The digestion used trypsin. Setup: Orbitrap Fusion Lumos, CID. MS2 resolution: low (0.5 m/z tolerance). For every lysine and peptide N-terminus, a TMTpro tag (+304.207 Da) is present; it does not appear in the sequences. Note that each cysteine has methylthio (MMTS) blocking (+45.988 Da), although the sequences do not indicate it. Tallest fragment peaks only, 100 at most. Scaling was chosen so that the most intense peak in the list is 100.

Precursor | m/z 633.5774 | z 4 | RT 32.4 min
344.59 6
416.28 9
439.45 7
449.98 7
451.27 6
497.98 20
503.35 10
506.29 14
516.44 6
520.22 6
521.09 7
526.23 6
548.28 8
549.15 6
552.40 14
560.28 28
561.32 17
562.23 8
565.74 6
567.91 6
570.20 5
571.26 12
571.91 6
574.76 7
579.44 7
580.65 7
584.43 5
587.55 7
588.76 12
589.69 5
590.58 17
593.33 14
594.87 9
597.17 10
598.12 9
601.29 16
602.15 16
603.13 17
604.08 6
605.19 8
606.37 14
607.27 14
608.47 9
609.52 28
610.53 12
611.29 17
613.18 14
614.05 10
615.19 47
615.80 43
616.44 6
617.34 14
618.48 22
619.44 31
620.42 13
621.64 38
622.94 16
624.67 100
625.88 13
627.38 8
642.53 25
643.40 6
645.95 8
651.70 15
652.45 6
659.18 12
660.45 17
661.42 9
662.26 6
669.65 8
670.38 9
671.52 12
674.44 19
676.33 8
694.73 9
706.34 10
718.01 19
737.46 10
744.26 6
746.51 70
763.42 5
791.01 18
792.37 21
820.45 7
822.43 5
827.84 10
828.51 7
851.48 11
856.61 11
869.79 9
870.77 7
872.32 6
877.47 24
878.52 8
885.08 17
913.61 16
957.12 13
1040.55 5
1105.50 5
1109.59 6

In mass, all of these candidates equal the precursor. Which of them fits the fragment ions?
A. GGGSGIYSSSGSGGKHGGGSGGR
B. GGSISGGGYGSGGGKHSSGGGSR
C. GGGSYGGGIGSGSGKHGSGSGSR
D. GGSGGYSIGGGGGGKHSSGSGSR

B, which is GGSISGGGYGSGGGKHSSGGGSR.

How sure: 99%
Labelled peaks: y6 at 520.22, y8 +HS at 744.26, y11²⁺ +GGK at 645.95, y12²⁺ +G at 674.44, y13²⁺ +S at 718.01, y14²⁺ +G at 746.51, y15²⁺ +Y at 827.84, y16²⁺ +G at 856.61, y17²⁺ +G at 885.08, y18²⁺ +G at 913.61, y19²⁺ +S at 957.12, b3 +GGS at 506.29, b4 +I at 619.44, b5 +S at 706.34, b6 +G at 763.42, b7 +G at 820.45, b8 +G at 877.47, b9 +Y at 1040.55, b12²⁺ +GSG at 621.64, b4-H2O at 601.29, b4 isotope at 620.42, b8 isotope at 878.52